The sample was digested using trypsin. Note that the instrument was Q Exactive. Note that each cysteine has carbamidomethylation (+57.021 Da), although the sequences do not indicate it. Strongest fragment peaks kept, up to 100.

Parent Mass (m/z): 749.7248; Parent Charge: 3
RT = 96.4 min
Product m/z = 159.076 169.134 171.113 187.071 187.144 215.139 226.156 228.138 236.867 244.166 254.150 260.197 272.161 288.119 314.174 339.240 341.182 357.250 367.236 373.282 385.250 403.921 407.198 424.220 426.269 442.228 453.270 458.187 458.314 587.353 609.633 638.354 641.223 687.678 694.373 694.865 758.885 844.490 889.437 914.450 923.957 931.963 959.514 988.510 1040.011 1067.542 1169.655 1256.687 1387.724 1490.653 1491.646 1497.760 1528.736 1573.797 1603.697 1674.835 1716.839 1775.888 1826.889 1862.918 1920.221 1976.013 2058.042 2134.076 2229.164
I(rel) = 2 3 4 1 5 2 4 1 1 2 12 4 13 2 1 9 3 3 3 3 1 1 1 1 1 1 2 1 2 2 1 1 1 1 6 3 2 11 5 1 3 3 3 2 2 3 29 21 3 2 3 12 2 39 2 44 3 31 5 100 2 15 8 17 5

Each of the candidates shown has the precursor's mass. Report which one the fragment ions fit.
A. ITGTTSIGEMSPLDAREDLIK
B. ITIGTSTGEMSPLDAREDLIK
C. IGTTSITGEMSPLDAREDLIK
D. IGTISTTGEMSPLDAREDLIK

Candidate D. The matched b and y ions number 17 for A, 18 for B, 18 for C and 21 for D.

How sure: 99%
Ions assigned:
mz,ion
159.076,GT internal
171.113,b2
187.071,GE internal
187.144,y3^2+
215.139,TI internal
244.166,a3
254.150,b3-18
260.197,y2
272.161,b3
288.119,TGE internal
367.236,b4-18
373.282,y3
694.373,y12^2+
758.885,y13^2+
844.490,y7
931.963,y17^2+
959.514,y8
988.510,y18^2+
1067.542,y20^2+
1169.655,y10
1256.687,y11
1387.724,y12
1573.797,y14
1674.835,y15
1775.888,y16
1862.918,y17
1976.013,y18
2134.076,y20